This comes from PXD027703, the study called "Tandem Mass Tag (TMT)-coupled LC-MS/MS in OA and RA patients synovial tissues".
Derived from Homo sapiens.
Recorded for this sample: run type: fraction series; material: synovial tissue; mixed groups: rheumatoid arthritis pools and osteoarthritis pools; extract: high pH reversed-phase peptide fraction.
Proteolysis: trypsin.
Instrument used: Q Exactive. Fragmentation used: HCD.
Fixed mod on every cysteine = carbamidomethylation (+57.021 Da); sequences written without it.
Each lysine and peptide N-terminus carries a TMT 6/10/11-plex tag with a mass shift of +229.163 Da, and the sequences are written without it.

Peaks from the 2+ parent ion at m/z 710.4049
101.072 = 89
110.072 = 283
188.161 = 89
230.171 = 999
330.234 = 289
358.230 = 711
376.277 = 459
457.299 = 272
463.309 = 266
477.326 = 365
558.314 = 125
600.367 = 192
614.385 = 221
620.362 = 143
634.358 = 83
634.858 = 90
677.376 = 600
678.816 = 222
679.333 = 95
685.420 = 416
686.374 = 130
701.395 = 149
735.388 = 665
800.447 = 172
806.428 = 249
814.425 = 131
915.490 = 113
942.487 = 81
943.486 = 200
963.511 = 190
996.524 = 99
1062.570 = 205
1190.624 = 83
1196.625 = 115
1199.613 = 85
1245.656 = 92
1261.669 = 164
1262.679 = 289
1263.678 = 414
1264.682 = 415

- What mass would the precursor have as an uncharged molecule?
  With 1.00728 as the proton mass, (m/z − 1.00728) × 2 = 1418.795 Da.

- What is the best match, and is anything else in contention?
  QVYDAHTK
Reliability: near certain, 99%

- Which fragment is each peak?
  - 230.171: cleaved tag
- 358.230: b1
- 735.388: b4
- 376.277: y1
- 685.420: y4
- 477.326: y2
- 330.234: a1
- 110.072: immonium H
- 457.299: b2
- 806.428: b5
- 614.385: y3
- 943.486: b6
- 963.511: y6
- 800.447: y5
- 701.395: precursor-H2O++
- 620.362: b3
- 915.490: a6
- 101.072: immonium Q

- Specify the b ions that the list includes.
  b1, b2, b3, b4, b5 and b6.

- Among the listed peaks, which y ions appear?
  y1, y2, y3, y4, y5 and y6.

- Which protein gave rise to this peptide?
  Caveolin-1 (CAV1, Q03135), residues 40 to 47.

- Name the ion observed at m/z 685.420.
  What appears at m/z 685.420 is y4, namely the last 4 residues (AHTK), charge 1+.